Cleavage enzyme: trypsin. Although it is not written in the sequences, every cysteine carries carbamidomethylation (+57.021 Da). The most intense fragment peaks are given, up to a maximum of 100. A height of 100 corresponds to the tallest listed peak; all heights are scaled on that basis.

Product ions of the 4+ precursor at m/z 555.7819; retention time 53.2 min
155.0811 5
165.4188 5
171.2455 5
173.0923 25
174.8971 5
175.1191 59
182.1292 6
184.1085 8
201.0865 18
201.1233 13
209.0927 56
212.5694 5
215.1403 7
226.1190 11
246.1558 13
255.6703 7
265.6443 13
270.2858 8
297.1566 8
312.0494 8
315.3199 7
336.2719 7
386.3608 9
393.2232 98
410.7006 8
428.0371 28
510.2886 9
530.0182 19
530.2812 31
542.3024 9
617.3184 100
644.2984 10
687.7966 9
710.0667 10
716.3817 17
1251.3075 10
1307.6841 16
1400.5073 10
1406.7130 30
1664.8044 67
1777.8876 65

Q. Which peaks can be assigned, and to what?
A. 173.0923: internal AE-28; 175.1191: y1; 201.0865: internal AE; 226.1190: b2-17; 246.1558: y2; 265.6443: y4^2; 297.1566: b3-17; 393.2232: y3; 530.2812: y4; 617.3184: y5; 716.3817: y6; 1406.7130: y11; 1664.8044: y13; 1777.8876: y14

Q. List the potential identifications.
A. NKAELEEYREELVSHFAR
ID confidence: 0.99

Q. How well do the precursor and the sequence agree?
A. Taking 555.7816 as the calculated m/z, the error equals +0.6 ppm.

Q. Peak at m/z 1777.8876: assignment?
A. You are looking at y14 at m/z 1777.8876, which corresponds to the last 14 residues (LEEYREELVSHFAR), charge 1+.